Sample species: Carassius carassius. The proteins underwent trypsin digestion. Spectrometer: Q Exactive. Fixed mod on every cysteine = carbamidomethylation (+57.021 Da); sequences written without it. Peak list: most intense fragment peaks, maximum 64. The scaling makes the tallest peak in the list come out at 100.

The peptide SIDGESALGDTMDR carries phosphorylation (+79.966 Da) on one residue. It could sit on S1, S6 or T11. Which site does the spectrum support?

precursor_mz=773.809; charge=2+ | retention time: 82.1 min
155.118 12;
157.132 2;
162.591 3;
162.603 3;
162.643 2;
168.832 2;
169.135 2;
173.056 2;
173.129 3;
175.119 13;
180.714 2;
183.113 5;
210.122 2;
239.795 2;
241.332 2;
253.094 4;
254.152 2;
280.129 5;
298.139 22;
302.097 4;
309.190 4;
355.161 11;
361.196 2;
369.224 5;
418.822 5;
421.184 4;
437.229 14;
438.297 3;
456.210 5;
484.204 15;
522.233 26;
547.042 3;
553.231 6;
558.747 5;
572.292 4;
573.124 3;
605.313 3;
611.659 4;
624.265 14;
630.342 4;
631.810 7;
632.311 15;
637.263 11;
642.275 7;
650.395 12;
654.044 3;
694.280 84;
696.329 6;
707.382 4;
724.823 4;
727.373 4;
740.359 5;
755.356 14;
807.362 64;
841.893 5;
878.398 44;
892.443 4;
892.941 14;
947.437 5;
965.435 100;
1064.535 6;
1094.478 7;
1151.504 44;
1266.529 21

What is seen for y9 at 965.435, y11 at 1151.504 and y12 at 1266.529 fits S1 and does not fit S6. The ion evidence from y6 at 694.280, y7 at 807.362 and y9 at 965.435 matches a modified S1 and not a modification on T11. The site is S1, that is, S[+79.9663]IDGESALGDTMDR.

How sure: 99%
What each peak is:
mz,ion
173.056,DG internal
175.119,y1
183.113,b2-H3PO4
253.094,a2
298.139,b3-H3PO4
302.097,DGE internal
355.161,b4-H3PO4
421.184,y3
484.204,b5-H3PO4
522.233,y4
637.263,y5
642.275,b7-H3PO4
694.280,y6
724.823,p-H3PO4++
755.356,b8-H3PO4
807.362,y7
878.398,y8
947.437,y9-H2O
965.435,y9
1094.478,y10
1151.504,y11
1266.529,y12